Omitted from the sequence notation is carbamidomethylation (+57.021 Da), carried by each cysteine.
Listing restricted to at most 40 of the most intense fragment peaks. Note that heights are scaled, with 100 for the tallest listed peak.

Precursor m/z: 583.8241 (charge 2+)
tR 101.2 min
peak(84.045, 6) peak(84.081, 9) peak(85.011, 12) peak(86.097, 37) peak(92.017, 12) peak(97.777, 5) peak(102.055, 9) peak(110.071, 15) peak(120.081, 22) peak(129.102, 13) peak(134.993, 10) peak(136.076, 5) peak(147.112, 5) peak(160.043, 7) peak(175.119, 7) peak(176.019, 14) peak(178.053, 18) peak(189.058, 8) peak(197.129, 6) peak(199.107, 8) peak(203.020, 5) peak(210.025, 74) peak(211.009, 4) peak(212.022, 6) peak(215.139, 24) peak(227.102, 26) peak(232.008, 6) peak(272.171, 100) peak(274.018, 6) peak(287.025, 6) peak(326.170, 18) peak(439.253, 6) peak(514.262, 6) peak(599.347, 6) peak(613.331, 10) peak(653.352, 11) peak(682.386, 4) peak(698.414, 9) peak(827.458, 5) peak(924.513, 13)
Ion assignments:
175.119,y(1)
272.171,y(2)
599.347,y(5)
698.414,y(6)
827.458,y(7)
924.513,y(8)
102.055,a(1)
215.139,a(2)
326.170,internal-PEV
439.253,internal-IPEV
653.352,internal-PEVLVD
84.045,E-H2O immonium
86.097,L/I immonium
Possible identities: {"EIPEVLVDPR": "99%"}
Modifications: none
Calculated monoisotopic mass: 1165.6343 Da
Precursor error: -0.5 ppm
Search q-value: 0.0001

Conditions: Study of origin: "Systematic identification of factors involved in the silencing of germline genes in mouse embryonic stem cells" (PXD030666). The biological source of the sample is Mus musculus. Conditions of this sample: material: embryonic stem cells; genotype: Usp7 knockout; treatment: anti-USP7 immunoprecipitation; extract: USP7 immunoprecipitate. Proteins were subjected to digestion with trypsin. Tandem mass spectra were obtained on Q Exactive Plus.